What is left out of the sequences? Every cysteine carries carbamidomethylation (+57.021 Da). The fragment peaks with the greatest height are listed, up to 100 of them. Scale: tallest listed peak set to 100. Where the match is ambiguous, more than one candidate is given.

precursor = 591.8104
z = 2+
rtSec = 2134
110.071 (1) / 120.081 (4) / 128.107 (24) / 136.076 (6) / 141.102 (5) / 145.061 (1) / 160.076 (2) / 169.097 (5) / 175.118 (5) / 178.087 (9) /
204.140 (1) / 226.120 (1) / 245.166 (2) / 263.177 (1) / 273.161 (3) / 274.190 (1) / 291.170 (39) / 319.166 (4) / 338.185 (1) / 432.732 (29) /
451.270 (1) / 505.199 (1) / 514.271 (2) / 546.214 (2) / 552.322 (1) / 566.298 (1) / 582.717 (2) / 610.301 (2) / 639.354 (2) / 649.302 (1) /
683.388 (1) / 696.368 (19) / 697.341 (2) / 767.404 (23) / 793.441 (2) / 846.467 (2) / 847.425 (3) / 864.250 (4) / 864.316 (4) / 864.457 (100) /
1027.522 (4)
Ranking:
#1 [Acetyl]-LYPAGSTIYR, probability 99%
Calculated mass: 1181.6081 Da | Backbone bonds with an ion: 9 of 9 | Source protein: Mucin-5AC (MUC5AC, P98088) | Position in protein: 4790-4799 | Taxon: Homo sapiens | Observed mass: 1181.606 Da | Residues the ladder does not order: none
Peak assignments: 128.11 = a1 | 136.08 = Imm-Y | 141.10 = PA-CO internal | 145.06 = GS internal | 169.10 = PA internal | 175.12 = y1 | 226.12 = PAG internal | 291.17 = a2 | 319.17 = b2 | 338.19 = y2 | 432.73 = y8(2+) | 451.27 = y3 | 514.27 = y9(2+) | 552.32 = y4 | 639.35 = y5 | 696.37 = y6 | 767.40 = y7 | 847.43 = y8-NH3 | 864.46 = y8 | 1027.52 = y9

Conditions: The sample derives from Homo sapiens. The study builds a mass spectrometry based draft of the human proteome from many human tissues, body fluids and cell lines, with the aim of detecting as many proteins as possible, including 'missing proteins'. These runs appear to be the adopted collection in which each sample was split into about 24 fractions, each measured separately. Digest: trypsin. Which fragmentation method? HCD.